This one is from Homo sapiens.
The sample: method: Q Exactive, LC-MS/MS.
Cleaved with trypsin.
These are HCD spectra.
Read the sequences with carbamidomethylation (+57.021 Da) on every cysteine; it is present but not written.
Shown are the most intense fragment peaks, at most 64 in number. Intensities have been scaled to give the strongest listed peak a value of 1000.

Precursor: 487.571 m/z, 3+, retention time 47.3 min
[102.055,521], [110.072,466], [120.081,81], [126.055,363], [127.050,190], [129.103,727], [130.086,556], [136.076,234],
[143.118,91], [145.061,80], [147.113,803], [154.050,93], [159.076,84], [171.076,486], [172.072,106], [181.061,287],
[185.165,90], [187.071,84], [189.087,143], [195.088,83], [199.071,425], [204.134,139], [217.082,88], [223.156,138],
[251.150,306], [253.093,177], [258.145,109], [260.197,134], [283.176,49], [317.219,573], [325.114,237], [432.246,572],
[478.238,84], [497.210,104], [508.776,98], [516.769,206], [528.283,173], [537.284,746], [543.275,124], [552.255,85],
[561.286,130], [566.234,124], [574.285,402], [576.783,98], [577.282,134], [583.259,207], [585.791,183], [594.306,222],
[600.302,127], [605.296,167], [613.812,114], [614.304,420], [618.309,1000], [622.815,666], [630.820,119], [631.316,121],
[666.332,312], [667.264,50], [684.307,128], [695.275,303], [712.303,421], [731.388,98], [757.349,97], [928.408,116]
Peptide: ESGNGRELGEDGLK, 99%
PTMs: none
Calculated mass: 1459.6903 Da
Bond coverage: 12 of 13
Protein: Aldehyde dehydrogenase X, mitochondrial (ALDH1B1, P30837)
Protein positions: 487-500
Organism: Homo sapiens
Precursor neutral mass: 1459.691 Da
Order not fixed by the main ion series: R6-E7
Annotated peaks: 147.113 = y1 +K; 260.197 = y2 +L; 317.219 = y3 +G; 432.246 = y4 +D; 561.286 = y5 +E; 618.309 = y6 +G; 731.388 = y7 +L; 508.776 = y9++ +RE; 537.284 = y10++ +G; 594.306 = y11++ +N; 622.815 = y12++ +G; 666.332 = y13++ +S; 217.082 = b2 +ES; 129.103 = y1-H2O; 130.086 = y1-NH3; 543.275 = y5-H2O; 600.302 = y6-H2O; 528.283 = y10-H2O++; 585.791 = y11-NH3++; 613.812 = y12-H2O++; 614.304 = y12-NH3++; 199.071 = b2-H2O; 583.259 = b6-H2O; 712.303 = b7-H2O; 102.055 = a1; 189.087 = a2; 127.050 = int. SG-H2O; 145.061 = int. SG; 159.076 = int. GE-CO; 172.072 = int. GN; 187.071 = int. GE